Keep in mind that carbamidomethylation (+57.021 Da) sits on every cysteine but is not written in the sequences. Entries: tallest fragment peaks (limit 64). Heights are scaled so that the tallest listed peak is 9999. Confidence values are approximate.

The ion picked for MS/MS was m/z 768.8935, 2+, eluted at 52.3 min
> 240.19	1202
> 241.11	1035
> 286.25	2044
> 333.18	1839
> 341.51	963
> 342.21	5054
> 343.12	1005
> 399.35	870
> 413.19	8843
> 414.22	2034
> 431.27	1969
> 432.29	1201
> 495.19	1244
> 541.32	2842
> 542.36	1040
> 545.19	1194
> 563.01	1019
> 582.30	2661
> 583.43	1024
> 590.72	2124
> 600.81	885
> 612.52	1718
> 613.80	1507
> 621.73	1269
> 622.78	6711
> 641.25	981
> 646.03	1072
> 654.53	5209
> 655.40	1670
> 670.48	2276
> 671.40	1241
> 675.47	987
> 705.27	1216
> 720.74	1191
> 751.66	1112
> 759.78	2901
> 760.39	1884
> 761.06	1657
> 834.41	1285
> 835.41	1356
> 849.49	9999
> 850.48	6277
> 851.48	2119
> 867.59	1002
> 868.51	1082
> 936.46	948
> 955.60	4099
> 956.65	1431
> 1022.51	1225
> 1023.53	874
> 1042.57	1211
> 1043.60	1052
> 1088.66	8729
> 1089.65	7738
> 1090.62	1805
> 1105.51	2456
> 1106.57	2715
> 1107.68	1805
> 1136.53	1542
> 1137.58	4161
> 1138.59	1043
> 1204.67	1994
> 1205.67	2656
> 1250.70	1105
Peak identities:
- 333.18: y2
- 432.29: y3
- 495.19: b6
- 582.30: b7
- 583.43: b7 M+1
- 759.78: prec-H2O 2+
- 955.60: y8
- 956.65: y8 M+1
- 1042.57: y9
- 1105.51: b12
- 1204.67: b13
First choice: GAGATHSPPTDLVWK 90%
Calculated mass: 1535.7732 Da
Precursor mass error: -0.5 ppm
Matched intensity: 15%
Bond coverage: 4 of 14
Protein match: Prelamin-A/C (LMNA, P02545)
Position in protein: 501-515
Observed mass: 1535.772 Da

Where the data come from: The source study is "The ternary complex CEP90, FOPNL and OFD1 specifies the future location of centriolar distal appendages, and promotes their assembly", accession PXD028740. Taxon: Homo sapiens. Experimental condition: strain: HEK293 Flp-In T-REx; material: centrosome-nucleus complexes; extract: streptavidin pull-down (BioID). For digestion, trypsin was used. For these measurements the instrument was Orbitrap Fusion and fragmentation was done by CID. The fragment scans are low resolution (about ±0.5 m/z).